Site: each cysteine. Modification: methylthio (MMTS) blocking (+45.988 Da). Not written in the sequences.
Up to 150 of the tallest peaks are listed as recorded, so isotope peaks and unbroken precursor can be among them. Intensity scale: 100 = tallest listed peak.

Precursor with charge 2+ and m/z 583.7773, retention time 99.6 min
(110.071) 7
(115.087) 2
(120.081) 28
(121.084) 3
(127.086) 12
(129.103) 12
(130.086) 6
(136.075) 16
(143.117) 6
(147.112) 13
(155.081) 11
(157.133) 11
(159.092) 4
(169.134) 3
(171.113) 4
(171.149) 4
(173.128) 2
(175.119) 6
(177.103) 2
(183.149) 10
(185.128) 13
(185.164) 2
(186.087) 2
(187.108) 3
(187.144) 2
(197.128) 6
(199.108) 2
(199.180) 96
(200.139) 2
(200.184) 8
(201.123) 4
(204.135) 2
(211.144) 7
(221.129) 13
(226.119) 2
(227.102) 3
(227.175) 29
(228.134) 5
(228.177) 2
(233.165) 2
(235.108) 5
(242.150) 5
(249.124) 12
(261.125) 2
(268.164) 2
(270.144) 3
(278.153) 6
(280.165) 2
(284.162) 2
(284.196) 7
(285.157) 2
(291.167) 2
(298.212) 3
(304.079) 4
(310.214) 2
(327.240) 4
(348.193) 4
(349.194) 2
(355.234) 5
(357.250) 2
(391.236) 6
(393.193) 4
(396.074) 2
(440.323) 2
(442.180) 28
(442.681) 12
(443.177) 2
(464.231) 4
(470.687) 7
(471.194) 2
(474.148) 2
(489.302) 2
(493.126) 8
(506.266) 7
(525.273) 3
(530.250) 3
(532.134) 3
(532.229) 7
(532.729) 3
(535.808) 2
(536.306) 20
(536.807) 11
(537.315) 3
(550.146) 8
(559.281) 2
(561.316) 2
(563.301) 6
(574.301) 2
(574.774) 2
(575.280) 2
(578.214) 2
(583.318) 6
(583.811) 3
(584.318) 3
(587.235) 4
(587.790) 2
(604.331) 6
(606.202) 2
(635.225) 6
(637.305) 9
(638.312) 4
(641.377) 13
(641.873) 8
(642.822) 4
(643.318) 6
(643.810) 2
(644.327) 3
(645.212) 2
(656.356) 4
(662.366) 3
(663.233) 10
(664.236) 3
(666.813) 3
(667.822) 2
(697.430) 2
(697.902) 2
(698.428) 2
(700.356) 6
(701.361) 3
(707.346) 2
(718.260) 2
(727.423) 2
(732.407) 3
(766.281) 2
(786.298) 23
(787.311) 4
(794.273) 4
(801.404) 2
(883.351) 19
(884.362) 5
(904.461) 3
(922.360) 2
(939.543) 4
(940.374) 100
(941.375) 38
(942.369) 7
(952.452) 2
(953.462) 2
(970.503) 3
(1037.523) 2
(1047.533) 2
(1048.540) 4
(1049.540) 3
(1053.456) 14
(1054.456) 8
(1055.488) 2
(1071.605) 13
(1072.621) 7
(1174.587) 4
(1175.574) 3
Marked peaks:
  147.112 y1 +K
  278.153 y2 +M
  391.236 y3 +I
  506.266 y4 +D
  637.305 y5 +M
  786.298 y6 +C
  883.351 y7 +P
  442.180 y7++
  940.374 y8 +G
  470.687 y8++
  1053.456 y9 +L
  227.175 b2 +LL
  284.196 b3 +G
  530.250 b5 +PC
  129.103 y1-H2O
  130.086 y1-NH3
  261.125 y2-NH3
  922.360 y8-H2O
  199.180 a2
  574.774 precursor-H2O++
  127.086 internal-GP-CO
  143.117 internal-LG-CO
  155.081 internal-GP
  171.113 internal-LG
  268.164 internal-LGP
  304.079 internal-GPC
  493.126 internal-PCMD
  200.184 a2 iso1
  228.177 b2 iso1
  442.681 y7++ iso1
  575.280 precursor-H2O++ iso1
  638.312 y5 iso1
  941.375 y8 iso1
  1054.456 y9 iso1
Putative peptide: LLGPCMDIMK (99%)
Elemental formula: C49H87N11O13S4; Theoretical neutral mass: 1165.5368 Da; Error: +2.8 ppm; Species: Rattus norvegicus; Measured neutral mass: 1165.540 Da; Residues the ladder does not order: none

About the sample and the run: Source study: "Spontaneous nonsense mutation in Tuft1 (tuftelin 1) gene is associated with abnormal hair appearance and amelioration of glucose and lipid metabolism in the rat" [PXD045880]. Organism: Rattus norvegicus. Digestion protease: trypsin. The measurements used Orbitrap Exploris 480 as the mass spectrometer and HCD for fragmentation.